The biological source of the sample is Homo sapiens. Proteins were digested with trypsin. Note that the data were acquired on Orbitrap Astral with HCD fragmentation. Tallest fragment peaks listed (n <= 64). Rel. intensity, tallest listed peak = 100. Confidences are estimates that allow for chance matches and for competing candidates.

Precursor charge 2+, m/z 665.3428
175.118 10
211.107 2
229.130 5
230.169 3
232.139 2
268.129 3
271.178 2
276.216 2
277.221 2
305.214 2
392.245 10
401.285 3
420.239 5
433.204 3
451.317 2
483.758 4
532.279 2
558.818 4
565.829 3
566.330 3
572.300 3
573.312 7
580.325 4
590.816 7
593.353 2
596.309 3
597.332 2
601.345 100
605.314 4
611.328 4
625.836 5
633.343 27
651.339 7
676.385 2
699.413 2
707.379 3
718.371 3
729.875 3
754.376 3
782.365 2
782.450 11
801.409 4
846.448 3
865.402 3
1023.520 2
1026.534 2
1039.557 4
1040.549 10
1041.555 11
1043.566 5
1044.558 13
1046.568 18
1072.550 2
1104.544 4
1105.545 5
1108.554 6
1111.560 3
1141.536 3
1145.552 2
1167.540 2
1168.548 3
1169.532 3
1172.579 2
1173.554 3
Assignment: (+304.21)-DM(+15.99)SQM(+15.99)ILR (probable)
Modifications: a TMTpro tag on the N-terminus, oxidation on M2 and oxidation on M5; Monoisotopic mass: 1328.6753 Da; Bond coverage: 5 of 7; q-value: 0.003; Source protein: Protein-arginine deiminase type-2 (PADI2, Q9Y2J8); Residues: 180-187; Observed mass: 1328.671 Da; Stretches of unproven order: M2-S3
Assignments:
175.118 10 (y1)
211.107 2 (unassigned)
229.130 5 (unassigned)
230.169 3 (unassigned)
232.139 2 (unassigned)
268.129 3 (unassigned)
271.178 2 (y2-NH3)
276.216 2 (unassigned)
277.221 2 (unassigned)
305.214 2 (intact tag)
392.245 10 (a1)
401.285 3 (y3)
420.239 5 (b1)
433.204 3 (unassigned)
451.317 2 (unassigned)
483.758 4 (unassigned)
532.279 2 (unassigned)
558.818 4 (unassigned)
565.829 3 (unassigned)
566.330 3 (unassigned)
572.300 3 (unassigned)
573.312 7 (unassigned)
580.325 4 (unassigned)
590.816 7 (unassigned)
593.353 2 (unassigned)
596.309 3 (unassigned)
597.332 2 (unassigned)
601.345 100 (unassigned)
605.314 4 (unassigned)
611.328 4 (unassigned)
625.836 5 (unassigned)
633.343 27 (parent-CH4SO++)
651.339 7 (unassigned)
676.385 2 (y5)
699.413 2 (y6-CH4SO)
707.379 3 (unassigned)
718.371 3 (unassigned)
729.875 3 (unassigned)
754.376 3 (unassigned)
782.365 2 (b4)
782.450 11 (unassigned)
801.409 4 (unassigned)
846.448 3 (y7-CH4SO)
865.402 3 (b5-CH4SO)
1023.520 2 (unassigned)
1026.534 2 (unassigned)
1039.557 4 (unassigned)
1040.549 10 (unassigned)
1041.555 11 (unassigned)
1043.566 5 (unassigned)
1044.558 13 (unassigned)
1046.568 18 (unassigned)
1072.550 2 (unassigned)
1104.544 4 (unassigned)
1105.545 5 (unassigned)
1108.554 6 (unassigned)
1111.560 3 (unassigned)
1141.536 3 (unassigned)
1145.552 2 (unassigned)
1167.540 2 (unassigned)
1168.548 3 (unassigned)
1169.532 3 (unassigned)
1172.579 2 (unassigned)
1173.554 3 (unassigned)